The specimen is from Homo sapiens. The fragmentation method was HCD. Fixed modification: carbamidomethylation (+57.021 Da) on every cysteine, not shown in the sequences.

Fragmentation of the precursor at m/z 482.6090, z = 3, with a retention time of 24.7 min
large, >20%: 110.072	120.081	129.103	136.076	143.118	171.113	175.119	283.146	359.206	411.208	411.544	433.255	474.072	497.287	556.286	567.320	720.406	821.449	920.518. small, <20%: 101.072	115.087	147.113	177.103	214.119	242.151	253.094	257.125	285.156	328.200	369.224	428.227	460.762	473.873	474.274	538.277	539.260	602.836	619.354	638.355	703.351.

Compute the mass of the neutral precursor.
1444.805 Da, i.e. (m/z − 1.00728) × 3.

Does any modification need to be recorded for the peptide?
The answer is no.

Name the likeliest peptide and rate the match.
AVAAGGVVTTTASGKR (0.99)

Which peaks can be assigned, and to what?
- 175.12: y1
- 619.35: y6
- 720.41: y7
- 821.45: y8
- 920.52: y9
- 460.76: y9 2+
- 567.32: y12 2+
- 602.84: y13 2+
- 638.36: y14 2+
- 171.11: b2
- 242.15: b3
- 143.12: a2
- 214.12: int GGV
- 257.13: int AAGG
- 285.16: int AGGV